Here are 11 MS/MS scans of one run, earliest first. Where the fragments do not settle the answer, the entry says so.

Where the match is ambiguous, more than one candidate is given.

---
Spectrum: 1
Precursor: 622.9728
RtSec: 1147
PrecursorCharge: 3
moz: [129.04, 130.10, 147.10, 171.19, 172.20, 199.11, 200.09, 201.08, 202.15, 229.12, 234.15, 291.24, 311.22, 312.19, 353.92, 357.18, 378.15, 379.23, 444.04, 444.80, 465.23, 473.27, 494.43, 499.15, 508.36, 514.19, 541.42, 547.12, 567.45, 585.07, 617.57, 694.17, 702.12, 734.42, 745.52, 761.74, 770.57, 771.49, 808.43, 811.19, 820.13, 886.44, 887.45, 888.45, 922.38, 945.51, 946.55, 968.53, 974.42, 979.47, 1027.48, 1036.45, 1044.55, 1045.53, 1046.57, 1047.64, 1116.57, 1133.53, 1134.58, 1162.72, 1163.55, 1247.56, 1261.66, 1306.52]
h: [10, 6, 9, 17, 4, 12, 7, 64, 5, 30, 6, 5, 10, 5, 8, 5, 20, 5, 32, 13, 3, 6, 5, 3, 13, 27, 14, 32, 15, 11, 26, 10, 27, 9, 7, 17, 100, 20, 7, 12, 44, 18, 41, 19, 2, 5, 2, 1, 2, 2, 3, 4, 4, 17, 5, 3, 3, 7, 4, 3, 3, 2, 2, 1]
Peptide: DLVHRLPGGNNSNN(deam)SGSK
Estimated probability: 65%
Alternative assignments: DLVHRLPGGNNSN(deam)NSGSK (20%); DLVHRLPGGNN(deam)SNNSGSK (10%)
Fragment matches for the leading candidate: 770.57 y15 2+, 201.08 a2, 820.13 y16 2+, 547.12 y16 3+, 229.12 b2, 514.19 y15 3+, 702.12 y14 2+, 378.15 y4, 761.74 y15-H2O 2+ or y15-NH3 2+, 567.45 y12 2+, 811.19 y16-H2O 2+ or y16-NH3 2+, 129.04 y1-H2O, 694.17 y7, 311.22 b5 2+, 147.10 y1, 734.42 b6, 745.52 b14 2+, 1133.53 y12, 234.15 y2, 473.27 b9 2+, 379.23 y4 isotope, 291.24 y3, 945.51 b9, 1134.58 y12 isotope, 1036.45 y11, 465.23 b4, 979.47 y10, 946.55 b9 isotope, 922.38 y9

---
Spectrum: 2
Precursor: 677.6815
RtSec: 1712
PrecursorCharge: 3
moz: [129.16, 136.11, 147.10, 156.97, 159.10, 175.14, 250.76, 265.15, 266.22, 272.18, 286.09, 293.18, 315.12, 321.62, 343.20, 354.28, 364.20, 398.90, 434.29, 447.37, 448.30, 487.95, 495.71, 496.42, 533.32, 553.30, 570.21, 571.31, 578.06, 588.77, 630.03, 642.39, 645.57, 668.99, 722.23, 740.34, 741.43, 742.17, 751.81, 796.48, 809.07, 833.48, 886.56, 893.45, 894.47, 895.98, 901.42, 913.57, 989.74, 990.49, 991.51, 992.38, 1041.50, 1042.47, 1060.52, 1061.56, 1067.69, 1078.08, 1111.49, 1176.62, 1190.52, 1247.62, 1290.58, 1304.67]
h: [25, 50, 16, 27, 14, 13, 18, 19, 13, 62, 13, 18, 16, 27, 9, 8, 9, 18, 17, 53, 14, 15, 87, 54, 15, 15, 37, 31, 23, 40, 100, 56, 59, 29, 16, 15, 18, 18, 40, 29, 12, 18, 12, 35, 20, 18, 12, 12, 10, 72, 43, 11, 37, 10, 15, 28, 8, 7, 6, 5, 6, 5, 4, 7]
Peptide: HAPPPAAVN(deam)GQPPPEPSAPAK
Estimated probability: 65%
Alternative assignments: HAPPPAAVNGQ(deam)PPPEPSAPAK (30%)
Fragment matches for the leading candidate: 495.71 y10 2+, 990.49 y10, 645.57 y13 2+, 642.39 b7, 447.37 y9 2+, 991.51 y10 isotope, 588.77 y12 2+, 1041.50 b11, 570.21 y6 or b12 2+, 893.45 y9, 796.48 y8, 321.62 b7 2+, 129.16 y1-H2O, 894.47 y9 isotope, 741.43 b8, 398.90 y8 2+, 250.76 b5 2+, 315.12 y3, 147.10 y1, 553.30 b6-H2O or y6-NH3, 286.09 b6 2+ or y6 2+, 913.57 b10, 1042.47 b11 isotope, 1304.67 a14, 1290.58 y13

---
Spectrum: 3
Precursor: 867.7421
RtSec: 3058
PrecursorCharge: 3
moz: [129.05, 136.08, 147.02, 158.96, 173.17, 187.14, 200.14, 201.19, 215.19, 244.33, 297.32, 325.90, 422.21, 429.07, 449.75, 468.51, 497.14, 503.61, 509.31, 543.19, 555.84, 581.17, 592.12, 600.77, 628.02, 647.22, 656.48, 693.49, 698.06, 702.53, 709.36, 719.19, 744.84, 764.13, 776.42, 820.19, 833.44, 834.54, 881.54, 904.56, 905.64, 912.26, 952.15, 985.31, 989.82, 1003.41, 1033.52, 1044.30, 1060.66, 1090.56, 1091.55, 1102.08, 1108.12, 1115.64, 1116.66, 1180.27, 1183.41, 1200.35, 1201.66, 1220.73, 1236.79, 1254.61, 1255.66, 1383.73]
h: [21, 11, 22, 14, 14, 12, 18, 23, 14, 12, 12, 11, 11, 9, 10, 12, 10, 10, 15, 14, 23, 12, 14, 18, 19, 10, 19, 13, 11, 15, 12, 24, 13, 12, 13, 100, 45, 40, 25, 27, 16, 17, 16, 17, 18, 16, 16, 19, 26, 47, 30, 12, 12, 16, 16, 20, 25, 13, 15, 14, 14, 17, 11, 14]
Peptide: ELENHFLGGGEAGAQGEAGGPLSSTSK isolated at M+1
Estimated probability: 75%
Alternative assignments: ELEN(deam)HFLGGGEAGAQGEAGGPLSSTSK (5%); ELENHFLGGGEAGAQ(deam)GEAGGPLSSTSK (5%); another sequence or form (15%)
Fragment matches for the leading candidate: 1090.56 y12, 833.44 y9, 1091.55 y12 isotope, 904.56 y10, 1183.41 b11, 147.02 y1, 129.05 y1-H2O, 628.02 b12 2+, 656.48 b13 2+, 989.82 y22 2+ or b21 2+, 1254.61 b12, 905.64 y10 isotope, 1033.52 y11, 509.31 y5, 215.19 a2, 776.42 y8, 709.36 y16 2+, 1255.66 b12 isotope, 422.21 y4

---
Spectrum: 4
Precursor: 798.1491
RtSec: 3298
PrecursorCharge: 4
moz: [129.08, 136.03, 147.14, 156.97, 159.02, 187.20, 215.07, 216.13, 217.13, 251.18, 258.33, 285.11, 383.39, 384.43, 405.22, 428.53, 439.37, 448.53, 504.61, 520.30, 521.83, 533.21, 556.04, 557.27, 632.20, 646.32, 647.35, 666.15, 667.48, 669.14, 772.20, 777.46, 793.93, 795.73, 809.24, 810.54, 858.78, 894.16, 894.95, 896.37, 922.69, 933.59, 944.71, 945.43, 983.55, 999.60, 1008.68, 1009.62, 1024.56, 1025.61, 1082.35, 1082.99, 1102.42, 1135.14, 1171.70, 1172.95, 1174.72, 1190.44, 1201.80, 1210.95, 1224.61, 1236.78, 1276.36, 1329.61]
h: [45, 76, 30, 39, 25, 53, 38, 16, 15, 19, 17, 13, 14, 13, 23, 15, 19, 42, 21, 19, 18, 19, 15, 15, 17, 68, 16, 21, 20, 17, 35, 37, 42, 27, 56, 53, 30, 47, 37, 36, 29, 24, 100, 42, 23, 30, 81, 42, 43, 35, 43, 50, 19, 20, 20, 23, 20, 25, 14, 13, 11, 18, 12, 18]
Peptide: LRGTTS(ph)AQLPGLAQENATVPIASSQEEAAAK
Estimated probability: 40%
Alternative assignments: LRGTT(ph)SAQLPGLAQENATVPIASSQEEAAAK (25%); LRGT(ph)TSAQLPGLAQENATVPIASSQEEAAAK (20%); another sequence or form (15%)
Fragment matches for the leading candidate: 1008.68 b9, 810.54 b16-H3PO4 2+, 129.08 y1-H2O, 945.43 b18 2+, 448.53 b8 2+, 1009.62 b9 isotope, 215.07 b4 2+, 896.37 b18-H3PO4 2+, 858.78 y17 2+, 147.14 y1, 922.69 y18 2+, 504.61 b10-H3PO4 2+ or b9 2+, 1329.61 b13-NH3, 1201.80 y12

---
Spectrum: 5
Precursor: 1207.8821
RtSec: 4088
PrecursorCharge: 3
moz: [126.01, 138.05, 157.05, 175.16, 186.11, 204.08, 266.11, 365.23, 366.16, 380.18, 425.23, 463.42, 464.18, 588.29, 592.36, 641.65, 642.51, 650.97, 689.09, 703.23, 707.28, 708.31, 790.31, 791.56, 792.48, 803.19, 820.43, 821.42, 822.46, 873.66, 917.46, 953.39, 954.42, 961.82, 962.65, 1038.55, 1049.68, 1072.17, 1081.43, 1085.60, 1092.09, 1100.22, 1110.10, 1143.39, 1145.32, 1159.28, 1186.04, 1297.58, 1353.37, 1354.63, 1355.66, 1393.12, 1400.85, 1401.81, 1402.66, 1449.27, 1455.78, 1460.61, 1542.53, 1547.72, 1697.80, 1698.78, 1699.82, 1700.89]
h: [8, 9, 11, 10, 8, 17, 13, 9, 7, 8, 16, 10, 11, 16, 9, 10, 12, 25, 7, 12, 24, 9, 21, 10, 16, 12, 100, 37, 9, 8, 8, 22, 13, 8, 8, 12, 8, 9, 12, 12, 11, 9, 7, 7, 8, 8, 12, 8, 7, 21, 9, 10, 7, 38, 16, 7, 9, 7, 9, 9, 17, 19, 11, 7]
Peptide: HQVVQDLPPANTFVGTGDTTSTGSEQYSDYSYR isolated at M+1
Estimated probability: 65%
Alternative assignments: HQVVQDLPPAN(deam)TFVGTGDTTSTGSEQYSDYSYR (20%); another sequence or form (15%)
Fragment matches for the leading candidate: 820.43 b7, 821.42 b7 isotope, 650.97 b12 2+, 707.28 b6, 953.39 y7, 1354.63 y11, 790.31 y6, 425.23 y3, 588.29 y4, 954.42 y7 isotope, 266.11 b2, 1081.43 y8, 1085.60 b10, 703.23 y5, 464.18 b4, 157.05 y1-H2O, 175.16 y1, 1355.66 y11 isotope, 1542.53 y13, 592.36 b5, 708.31 b6 isotope, 365.23 b3, 917.46 b8, 1297.58 y10

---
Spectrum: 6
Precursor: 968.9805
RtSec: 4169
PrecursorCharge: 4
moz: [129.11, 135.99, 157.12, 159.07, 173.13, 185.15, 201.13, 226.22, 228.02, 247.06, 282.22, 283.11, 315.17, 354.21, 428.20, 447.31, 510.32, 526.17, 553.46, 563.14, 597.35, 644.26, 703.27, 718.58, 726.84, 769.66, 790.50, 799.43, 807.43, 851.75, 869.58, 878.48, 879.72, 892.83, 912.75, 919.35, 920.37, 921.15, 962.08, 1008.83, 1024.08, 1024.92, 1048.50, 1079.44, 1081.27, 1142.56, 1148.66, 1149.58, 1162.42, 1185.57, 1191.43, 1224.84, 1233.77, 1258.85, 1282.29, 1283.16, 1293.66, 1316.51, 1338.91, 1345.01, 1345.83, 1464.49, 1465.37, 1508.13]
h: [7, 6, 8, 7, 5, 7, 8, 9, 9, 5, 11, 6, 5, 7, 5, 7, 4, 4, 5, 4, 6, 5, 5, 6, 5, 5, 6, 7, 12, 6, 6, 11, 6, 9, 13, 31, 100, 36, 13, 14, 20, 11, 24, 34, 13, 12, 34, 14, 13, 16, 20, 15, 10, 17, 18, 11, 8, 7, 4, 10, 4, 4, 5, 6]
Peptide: LSVQSNVESPLMHEGSEPQQ(deam)ITSSAAGNLAGSITACKK isolated at M+2
Estimated probability: 35%
Alternative assignments: LSVQSNVESPLMHEGSEPQ(deam)QITSSAAGNLAGSITACKK isolated at M+2 (30%); LSVQSNVESPLMHEGSEPQQITSSAAGNLAGSITACKK isolated at M+3 (20%); another sequence or form (15%)
Fragment matches for the leading candidate: 1148.66 y34 3+, 1079.44 y22-H2O 2+, 1048.50 y31 3+, 1024.08 y21 2+, 1191.43 y35 3+, 1185.57 y35-H2O 3+ or y35-NH3 3+, 912.75 b17 2+, 1162.42 y12, 1081.27 b20-H2O 2+, 807.43 y8, 282.22 b3-H2O, 878.48 y9, 1233.77 y13, 1293.66 y26 2+, 201.13 b2, 129.11 y1-H2O, 173.13 a2, 553.46 y11 2+, 428.20 b4, 1464.49 y29 2+

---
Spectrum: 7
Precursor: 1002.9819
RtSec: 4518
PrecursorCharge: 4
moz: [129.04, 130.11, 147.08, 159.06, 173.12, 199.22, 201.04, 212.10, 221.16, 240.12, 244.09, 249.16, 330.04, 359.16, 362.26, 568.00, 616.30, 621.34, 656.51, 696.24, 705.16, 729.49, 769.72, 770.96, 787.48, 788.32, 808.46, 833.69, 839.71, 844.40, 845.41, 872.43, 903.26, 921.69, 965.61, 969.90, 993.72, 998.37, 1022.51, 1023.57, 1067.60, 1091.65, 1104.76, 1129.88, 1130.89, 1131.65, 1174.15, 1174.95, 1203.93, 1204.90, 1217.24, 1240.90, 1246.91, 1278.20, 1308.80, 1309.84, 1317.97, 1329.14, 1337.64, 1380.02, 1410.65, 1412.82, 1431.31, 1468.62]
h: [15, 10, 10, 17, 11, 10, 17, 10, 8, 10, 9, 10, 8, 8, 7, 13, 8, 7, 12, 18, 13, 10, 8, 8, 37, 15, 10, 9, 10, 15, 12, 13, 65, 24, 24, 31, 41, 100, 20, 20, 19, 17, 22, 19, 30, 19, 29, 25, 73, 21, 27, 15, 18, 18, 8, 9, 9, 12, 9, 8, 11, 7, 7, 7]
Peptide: GTAEKELDVDADFVEKSELWGLPSHSESAAASSTWQK isolated at M+3
Estimated probability: 85%
Alternative assignments: another sequence or form (15%)
Matched intensity: 25%
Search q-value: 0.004
Fragment matches: 787.48 y15 2+, 1130.89 y31 3+, 1174.15 y32 3+, 1217.24 b22 2+, 965.61 y18 2+, 921.69 y25 3+, 696.24 b13 2+, 844.40 b8, 872.43 y17 2+ or y24 3+, 729.49 b7, 212.10 b3-H2O, 839.71 y23 3+, 147.08 y1, 244.09 b5 2+, 616.30 b6, 359.16 b4

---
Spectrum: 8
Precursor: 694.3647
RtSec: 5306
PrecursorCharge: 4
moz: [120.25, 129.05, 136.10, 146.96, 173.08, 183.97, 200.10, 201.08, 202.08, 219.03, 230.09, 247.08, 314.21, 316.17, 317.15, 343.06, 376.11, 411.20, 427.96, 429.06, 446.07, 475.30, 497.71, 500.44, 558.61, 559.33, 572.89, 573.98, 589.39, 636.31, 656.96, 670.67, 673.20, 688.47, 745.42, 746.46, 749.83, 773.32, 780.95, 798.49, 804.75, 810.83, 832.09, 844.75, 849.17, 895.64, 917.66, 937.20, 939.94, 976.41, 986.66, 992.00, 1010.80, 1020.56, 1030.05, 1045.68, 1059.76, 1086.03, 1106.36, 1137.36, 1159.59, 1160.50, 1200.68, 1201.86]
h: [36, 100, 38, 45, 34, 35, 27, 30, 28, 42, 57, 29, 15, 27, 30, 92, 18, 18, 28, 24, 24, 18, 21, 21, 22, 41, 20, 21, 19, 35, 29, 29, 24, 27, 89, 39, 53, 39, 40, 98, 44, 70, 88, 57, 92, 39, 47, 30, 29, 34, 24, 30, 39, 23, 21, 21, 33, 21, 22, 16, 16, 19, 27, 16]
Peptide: NDLIAKVDELTCEKDVLQGELEAVK isolated at M+2
Estimated probability: 98%
Matched intensity: 36%
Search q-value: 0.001
Fragment matches: 129.05 y1-H2O, 343.06 b3, 745.42 y7, 810.83 y22 3+, 844.75 b15 2+, 230.09 b2, 146.96 y1, 559.33 y5, 780.95 y14 2+, 746.46 y7 isotope, 773.32 y21 3+, 1059.76 y19 2+, 317.15 y3, 688.47 y6, 1200.68 y11, 986.66 y9, 1201.86 y11 isotope, 1159.59 y21 2+

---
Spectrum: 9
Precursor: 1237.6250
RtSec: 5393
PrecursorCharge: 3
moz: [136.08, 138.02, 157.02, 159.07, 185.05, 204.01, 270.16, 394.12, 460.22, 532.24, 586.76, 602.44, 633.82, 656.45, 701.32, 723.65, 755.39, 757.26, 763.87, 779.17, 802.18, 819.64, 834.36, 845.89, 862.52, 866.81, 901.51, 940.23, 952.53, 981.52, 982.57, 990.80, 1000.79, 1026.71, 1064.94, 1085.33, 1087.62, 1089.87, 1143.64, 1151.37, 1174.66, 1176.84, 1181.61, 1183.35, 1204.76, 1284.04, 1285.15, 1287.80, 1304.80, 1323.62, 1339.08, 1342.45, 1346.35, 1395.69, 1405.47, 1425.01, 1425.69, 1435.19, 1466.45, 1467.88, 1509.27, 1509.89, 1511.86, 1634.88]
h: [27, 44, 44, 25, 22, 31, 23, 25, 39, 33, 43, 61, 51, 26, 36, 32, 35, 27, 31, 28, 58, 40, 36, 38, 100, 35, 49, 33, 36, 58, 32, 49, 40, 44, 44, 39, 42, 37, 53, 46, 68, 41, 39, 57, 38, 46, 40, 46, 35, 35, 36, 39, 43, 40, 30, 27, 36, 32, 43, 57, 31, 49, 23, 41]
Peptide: YRIVTQTPQSPSQNMFTINSETGDIVTVAAGLDR isolated at M+1
Estimated probability: 80%
Alternative assignments: another sequence or form (20%)
Fragment matches: 862.52 b7, 1174.66 b10, 602.44 y6, 1183.35 y33 3+, 901.51 y9, 990.80 b17 2+, 1287.80 y13, 1087.62 b9, 1176.84 y22 2+, 460.22 y4, 701.32 y7, 866.81 b15 2+, 532.24 b4, 940.23 b16 2+, 1405.47 b25 2+, 136.08 immonium Y, 1425.01 y27 2+

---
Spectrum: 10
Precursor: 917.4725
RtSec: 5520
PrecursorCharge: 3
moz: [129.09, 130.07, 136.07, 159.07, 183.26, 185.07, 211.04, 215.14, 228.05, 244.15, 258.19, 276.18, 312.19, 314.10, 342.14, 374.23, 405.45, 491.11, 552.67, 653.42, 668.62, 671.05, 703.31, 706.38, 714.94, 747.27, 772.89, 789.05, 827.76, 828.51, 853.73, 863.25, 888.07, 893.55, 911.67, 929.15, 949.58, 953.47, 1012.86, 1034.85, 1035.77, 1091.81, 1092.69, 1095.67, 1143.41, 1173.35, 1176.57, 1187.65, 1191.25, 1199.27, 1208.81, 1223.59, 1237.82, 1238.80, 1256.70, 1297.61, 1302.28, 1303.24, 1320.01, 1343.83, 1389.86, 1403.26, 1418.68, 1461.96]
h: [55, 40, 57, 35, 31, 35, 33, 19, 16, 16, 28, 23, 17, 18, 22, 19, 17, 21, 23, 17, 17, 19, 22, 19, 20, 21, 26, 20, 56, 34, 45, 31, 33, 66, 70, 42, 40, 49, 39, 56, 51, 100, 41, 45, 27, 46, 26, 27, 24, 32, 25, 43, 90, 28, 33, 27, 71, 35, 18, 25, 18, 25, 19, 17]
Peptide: FRTFLLDSDYERIELGLLYEEK isolated at M+1
Estimated probability: 99%
Matched intensity: 34%
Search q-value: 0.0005
Fragment matches: 1091.81 b18 2+, 1237.82 b20 2+, 893.55 b7 or b14 2+, 136.07 immonium Y, 827.76 y13 2+, 1034.85 b17 2+, 129.09 y1-H2O, 1173.35 y19 2+ or b19 2+, 1095.67 b9, 1223.59 y20 2+, 929.15 y15 2+, 258.19 y2-H2O, 276.18 y2, 491.11 b8 2+, 405.45 b3 or y3

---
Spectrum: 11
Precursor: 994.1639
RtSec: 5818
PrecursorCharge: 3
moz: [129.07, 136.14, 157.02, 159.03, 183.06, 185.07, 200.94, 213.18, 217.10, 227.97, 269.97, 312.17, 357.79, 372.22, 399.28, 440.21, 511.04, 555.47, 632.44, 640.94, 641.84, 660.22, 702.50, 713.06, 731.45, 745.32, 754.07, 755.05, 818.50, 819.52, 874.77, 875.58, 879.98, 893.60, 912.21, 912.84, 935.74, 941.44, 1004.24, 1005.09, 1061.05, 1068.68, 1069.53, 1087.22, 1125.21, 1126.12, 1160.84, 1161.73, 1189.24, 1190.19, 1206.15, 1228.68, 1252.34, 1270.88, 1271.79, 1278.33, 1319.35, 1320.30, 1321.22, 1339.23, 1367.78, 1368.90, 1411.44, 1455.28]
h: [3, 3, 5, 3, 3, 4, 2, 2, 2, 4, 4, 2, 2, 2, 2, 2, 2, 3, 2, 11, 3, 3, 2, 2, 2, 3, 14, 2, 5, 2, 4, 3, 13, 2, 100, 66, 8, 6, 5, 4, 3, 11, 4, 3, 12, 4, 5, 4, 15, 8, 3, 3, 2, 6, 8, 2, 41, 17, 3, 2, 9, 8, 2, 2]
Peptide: ASSPPYGALEEELEPEPSAFSFLSLRR isolated at M+1
Estimated probability: 99%
Matched intensity: 54%
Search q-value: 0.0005
Fragment matches: 912.21 y24 3+, 1319.35 y23 2+, 1189.24 y21 2+, 754.07 y13 2+, 879.98 y23 3+, 1125.21 y19 2+, 1068.68 y18 2+, 640.94 y11 2+, 1367.78 y24 2+, 1270.88 y22 2+, 941.44 y25 3+, 1004.24 y17 2+, 818.50 y14 2+, 1160.84 y20 2+, 136.14 immonium Y, 159.03 b2, 660.22 b7, 440.21 b5

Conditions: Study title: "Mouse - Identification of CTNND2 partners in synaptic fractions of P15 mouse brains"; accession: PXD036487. The sample was obtained from Mus musculus. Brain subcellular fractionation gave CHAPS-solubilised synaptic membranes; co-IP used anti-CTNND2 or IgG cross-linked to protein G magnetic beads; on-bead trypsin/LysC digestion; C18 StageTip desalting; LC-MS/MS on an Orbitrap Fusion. The sample: strain: Swiss; material: brain synaptic membrane fraction; time: postnatal day 15. Digestion of the proteins employed trypsin. Peptides were fragmented with HCD and the spectra were recorded on Orbitrap Fusion. Fragment m/z values are accurate only to about 0.5.